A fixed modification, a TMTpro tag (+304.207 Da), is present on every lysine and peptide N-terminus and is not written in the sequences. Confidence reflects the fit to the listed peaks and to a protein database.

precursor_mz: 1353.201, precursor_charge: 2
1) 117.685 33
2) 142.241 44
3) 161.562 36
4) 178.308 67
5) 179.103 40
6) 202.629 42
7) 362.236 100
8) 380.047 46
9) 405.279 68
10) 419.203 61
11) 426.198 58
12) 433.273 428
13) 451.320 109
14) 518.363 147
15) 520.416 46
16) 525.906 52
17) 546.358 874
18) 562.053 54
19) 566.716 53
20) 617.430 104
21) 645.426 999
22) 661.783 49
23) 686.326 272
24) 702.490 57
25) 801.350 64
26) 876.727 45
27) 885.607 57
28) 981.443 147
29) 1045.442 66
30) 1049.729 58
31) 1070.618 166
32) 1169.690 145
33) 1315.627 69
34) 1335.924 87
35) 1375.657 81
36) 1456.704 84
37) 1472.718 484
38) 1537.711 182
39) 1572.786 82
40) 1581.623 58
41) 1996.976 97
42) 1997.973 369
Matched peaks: 686.326 = y5 | 801.350 = y6 +D | 1045.442 = y8 +PM[Oxidation] | 362.236 = b1 +G | 433.273 = b2 +A | 546.358 = b3 +I | 645.426 = b4 +V | 1070.618 = b8 | 1169.690 = b9 +V | 419.203 = y3-NH3 | 981.443 = y8-CH4SO | 1375.657 = y12-CH4SO | 1472.718 = y13-CH4SO | 1996.976 = y18-CH4SO | 405.279 = a2 | 518.363 = a3 | 617.430 = a4 | 426.198 = int PAQE
Match: GAIVPAQEVPPPTVPM[Oxidation]DYSW[Trp->Kynurenin]AR
Assignment confidence: very weak
Other contenders: GAIVPAQEVPPPTVP[Oxidation]MDYSW[Trp->Kynurenin]AR (very weak)
Localization is not certain.

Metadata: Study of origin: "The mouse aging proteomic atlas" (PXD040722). The sample was sourced from Mus musculus. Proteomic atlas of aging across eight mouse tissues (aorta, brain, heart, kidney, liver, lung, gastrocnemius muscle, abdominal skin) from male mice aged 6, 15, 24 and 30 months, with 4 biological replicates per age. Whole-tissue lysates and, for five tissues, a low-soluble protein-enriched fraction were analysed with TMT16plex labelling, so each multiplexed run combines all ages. The sample: strain: C57BL/6J; genotype: wild type; mixed in run: ages 6, 15, 24 and 30 months. Proteolytic enzyme: trypsin. Data were collected on Orbitrap Fusion Lumos.